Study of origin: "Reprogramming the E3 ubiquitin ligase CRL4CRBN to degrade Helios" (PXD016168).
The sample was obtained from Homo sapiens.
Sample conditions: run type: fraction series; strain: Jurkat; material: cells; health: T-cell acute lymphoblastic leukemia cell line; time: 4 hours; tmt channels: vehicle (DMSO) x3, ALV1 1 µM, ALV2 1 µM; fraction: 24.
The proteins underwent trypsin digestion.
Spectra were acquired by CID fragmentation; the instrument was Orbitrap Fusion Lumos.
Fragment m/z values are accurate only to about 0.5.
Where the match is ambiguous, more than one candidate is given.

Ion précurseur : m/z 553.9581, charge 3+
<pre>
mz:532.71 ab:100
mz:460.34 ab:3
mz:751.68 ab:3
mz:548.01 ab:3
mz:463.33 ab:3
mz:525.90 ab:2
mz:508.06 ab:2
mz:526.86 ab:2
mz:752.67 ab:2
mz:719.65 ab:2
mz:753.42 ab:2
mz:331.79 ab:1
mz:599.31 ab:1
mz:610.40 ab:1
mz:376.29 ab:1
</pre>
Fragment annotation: 463.33: y2 | 460.34: b5++ | 525.90: b6++ | 548.01: p-H2O+++
Proposed peptide: (tmt)-RFEQEMM(ox)SK(tmt) [0.85]
Modifications: a TMT 6/10/11-plex tag on the N-terminus, oxidation on M7 and a TMT 6/10/11-plex tag on K9
Molecular formula: C65[13C]8H120N16[15N]2O21S2
Mass error: -0.1 ppm
Explained intensity: 8%
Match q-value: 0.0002
Protein match: STE20-like serine/threonine-protein kinase (SLK, Q9H2G2)
Taxon: Homo sapiens
Order not shown by the fragments: R1-E5, S8-K9